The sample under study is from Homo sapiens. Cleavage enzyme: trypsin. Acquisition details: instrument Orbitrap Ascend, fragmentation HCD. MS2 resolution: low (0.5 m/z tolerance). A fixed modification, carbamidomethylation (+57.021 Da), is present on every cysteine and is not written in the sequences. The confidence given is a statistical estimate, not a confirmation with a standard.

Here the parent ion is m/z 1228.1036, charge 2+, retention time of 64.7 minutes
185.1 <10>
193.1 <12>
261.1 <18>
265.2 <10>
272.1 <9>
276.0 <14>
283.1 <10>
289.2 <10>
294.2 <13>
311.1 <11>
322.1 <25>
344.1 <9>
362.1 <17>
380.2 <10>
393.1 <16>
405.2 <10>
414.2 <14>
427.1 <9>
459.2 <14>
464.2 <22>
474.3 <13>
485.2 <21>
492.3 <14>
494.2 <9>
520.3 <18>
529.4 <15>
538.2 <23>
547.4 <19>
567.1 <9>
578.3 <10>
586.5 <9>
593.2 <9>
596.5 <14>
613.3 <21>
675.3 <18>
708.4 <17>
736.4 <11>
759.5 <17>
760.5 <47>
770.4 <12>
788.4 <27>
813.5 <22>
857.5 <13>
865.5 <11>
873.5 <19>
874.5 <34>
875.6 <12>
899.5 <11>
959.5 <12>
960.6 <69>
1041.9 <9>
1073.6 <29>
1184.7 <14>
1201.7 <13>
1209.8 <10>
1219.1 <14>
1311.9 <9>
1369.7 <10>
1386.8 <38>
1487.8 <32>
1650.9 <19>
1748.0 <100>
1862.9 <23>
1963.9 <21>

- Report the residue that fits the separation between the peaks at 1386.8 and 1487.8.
  They sit 101.0 apart, and that matches threonine (T) (residue mass 101.0).

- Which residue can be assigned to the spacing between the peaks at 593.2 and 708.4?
  Delta = 115.2; match: aspartate (D) (residue mass 115.0).

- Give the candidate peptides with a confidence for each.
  {"AVTGYTDPYTGQQISLFQAMQK(+8.01)": "99%"}

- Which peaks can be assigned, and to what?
  y2	283.1
y3	414.2
y4	485.2
y5	613.3
y6	760.5
y7	873.5
y8	960.6
y9	1073.6
y10	1201.7
y12	1386.8
y13	1487.8
y14	1650.9
y15	1748.0
y15++	874.5
y16	1862.9
y17	1963.9
b3	272.1
b5	492.3
b6	593.2
b7	708.4
y2-H2O	265.2
y10-NH3	1184.7
y12-NH3	1369.7
b5-H2O	474.3
b8-NH3	788.4
a5	464.2
p-H2O++	1219.1

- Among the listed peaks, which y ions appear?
  y2, y3, y4, y5, y6, y7, y8, y9, y10, y12, y13, y14, y15, y16 and y17.